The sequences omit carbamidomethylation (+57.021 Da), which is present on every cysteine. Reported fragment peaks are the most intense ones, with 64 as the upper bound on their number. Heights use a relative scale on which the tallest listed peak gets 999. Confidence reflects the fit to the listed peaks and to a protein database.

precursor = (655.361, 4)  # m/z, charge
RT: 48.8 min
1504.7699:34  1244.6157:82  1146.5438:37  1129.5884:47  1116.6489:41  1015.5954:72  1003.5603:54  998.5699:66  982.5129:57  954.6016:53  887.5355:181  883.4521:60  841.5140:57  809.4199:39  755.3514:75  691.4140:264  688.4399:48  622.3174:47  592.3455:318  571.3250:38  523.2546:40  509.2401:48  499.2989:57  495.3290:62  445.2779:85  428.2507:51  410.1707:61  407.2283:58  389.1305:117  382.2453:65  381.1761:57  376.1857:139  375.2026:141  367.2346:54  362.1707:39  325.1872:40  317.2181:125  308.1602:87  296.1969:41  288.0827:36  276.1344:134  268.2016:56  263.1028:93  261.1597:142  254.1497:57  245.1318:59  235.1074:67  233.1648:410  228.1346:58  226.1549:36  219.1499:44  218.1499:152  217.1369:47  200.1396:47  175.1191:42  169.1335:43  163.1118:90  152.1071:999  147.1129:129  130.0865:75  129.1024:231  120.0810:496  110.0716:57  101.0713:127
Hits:
1. IFDFVKPGVITGDDVQK(cr)VFQVAK (99%)
Modifications: crotonylation on K17
Formula: C124H192N28O34
Monoisotopic mass: 2617.4156 Da
From protein: Fructose-bisphosphate aldolase class 2 (fbaA, P0AB72)
Protein's organism: Escherichia coli
Precursor neutral mass: 2617.415 Da
Residues the ladder does not order: I1-F2, K6-V9, T11-D14
Peak annotations:
1504.7699:34[b14]  1244.6157:82[unknown]  1146.5438:37[unknown]  1129.5884:47[unknown]  1116.6489:41[b10]  1015.5954:72[y8]  1003.5603:54[b9]  998.5699:66[y8-NH3]  982.5129:57[unknown]  954.6016:53[unknown]  887.5355:181[y7]  883.4521:60[unknown]  841.5140:57[unknown]  809.4199:39[unknown]  755.3514:75[unknown]  691.4140:264[y6]  688.4399:48[unknown]  622.3174:47[b5]  592.3455:318[y5]  571.3250:38[internal-QK(cr)VF]  523.2546:40[b4]  509.2401:48[internal-FDFV]  499.2989:57[unknown]  495.3290:62[unknown]  445.2779:85[y4]  428.2507:51[y4-NH3]  410.1707:61[internal-FDF]  407.2283:58[unknown]  389.1305:117[internal-TGDD]  382.2453:65[internal-VKPG]  381.1761:57[unknown]  376.1857:139[b3]  375.2026:141[internal-VFQ]  367.2346:54[internal-PGVI]  362.1707:39[internal-DFV]  325.1872:40[internal-QK(cr)]  317.2181:125[y3]  308.1602:87[unknown]  296.1969:41[internal-K(cr)V]  288.0827:36[internal-GDD]  276.1344:134[internal-FQ]  268.2016:56[internal-K(cr)V-CO]  263.1028:93[internal-FD]  261.1597:142[b2]  254.1497:57[internal-PGV]  245.1318:59[unknown]  235.1074:67[internal-FD-CO]  233.1648:410[a2]  228.1346:58[internal-VQ]  226.1549:36[internal-KP]  219.1499:44[unknown]  218.1499:152[y2]  217.1369:47[unknown]  200.1396:47[y2-H2O]  175.1191:42[unknown]  169.1335:43[unknown]  163.1118:90[unknown]  152.1071:999[unknown]  147.1129:129[y1]  130.0865:75[y1-NH3]  129.1024:231[y1-H2O]  120.0810:496[imm. F]  110.0716:57[unknown]  101.0713:127[imm. Q]

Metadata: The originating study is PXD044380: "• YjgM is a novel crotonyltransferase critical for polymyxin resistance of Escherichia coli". The sample was prepared from Escherichia coli. Whole-cell protein digested with trypsin; crotonyl-lysine peptides enriched with anti-crotonyl resin; nanoLC on a 15 cm C18 column with a 40 min gradient; NSI Q Exactive Plus MS/MS. Experimental condition: material: whole-cell protein; genotype: wild type; extract: crotonyl-lysine peptide enrichment. The digestion used trypsin. Fragmentation = HCD.